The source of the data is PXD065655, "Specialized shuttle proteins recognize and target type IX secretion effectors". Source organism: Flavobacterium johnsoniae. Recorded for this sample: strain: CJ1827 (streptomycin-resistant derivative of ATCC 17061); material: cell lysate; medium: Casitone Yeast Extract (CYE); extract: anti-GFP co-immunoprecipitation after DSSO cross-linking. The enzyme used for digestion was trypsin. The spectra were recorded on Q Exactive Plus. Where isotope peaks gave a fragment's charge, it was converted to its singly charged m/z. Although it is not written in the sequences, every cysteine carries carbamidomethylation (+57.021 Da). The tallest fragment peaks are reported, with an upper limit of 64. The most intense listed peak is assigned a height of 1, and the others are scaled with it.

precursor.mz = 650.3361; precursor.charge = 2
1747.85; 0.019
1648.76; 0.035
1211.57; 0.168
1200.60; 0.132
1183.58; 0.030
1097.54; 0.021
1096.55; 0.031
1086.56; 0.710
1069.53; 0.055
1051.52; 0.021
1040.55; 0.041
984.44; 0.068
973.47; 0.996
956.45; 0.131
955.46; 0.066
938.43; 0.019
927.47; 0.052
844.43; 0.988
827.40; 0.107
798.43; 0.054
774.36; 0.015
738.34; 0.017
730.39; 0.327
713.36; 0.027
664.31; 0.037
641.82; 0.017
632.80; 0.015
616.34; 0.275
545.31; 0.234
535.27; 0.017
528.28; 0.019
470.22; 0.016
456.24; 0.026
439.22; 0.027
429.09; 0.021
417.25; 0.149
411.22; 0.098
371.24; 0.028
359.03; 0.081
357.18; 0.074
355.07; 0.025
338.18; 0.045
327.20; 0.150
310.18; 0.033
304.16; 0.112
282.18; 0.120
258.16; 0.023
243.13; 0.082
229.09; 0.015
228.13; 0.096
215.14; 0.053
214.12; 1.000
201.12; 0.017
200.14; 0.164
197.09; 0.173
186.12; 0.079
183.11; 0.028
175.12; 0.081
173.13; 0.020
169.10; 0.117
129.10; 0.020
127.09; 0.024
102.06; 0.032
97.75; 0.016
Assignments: 175.12 y1, 304.16 y2, 417.25 y3, 545.31 y4, 616.34 y5, 730.39 y6, 844.43 y7, 973.47 y8, 1086.56 y9, 1200.60 y10, 214.12 b2, 327.20 b3, 456.24 b4, 528.28 y4-NH3, 713.36 y6-NH3, 827.40 y7-NH3, 955.46 y8-H2O, 956.45 y8-NH3, 1069.53 y9-NH3, 535.27 y9-NH3^2+, 1183.58 y10-NH3, 197.09 b2-NH3, 310.18 b3-NH3, 439.22 b4-NH3, 738.34 b7-NH3, 186.12 a2, 641.82 prec-NH3^2+, 200.14 int. NL-CO, 215.14 int. LE-CO, 228.13 int. NL, 229.09 int. NN, 243.13 int. LE, 357.18 int. NLE, 102.06 E immonium
Proposed peptides:
  VNLENNAQIT(+27.99)R - 0.90
Modifications: formylation on T10 | Formula: C53H90N18O20 | Theoretical neutral mass: 1298.6579 Da | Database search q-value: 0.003 | From protein: RemA (remA, A5FLS4) | Residues: 1421-1431 | Observed mass: 1298.658 Da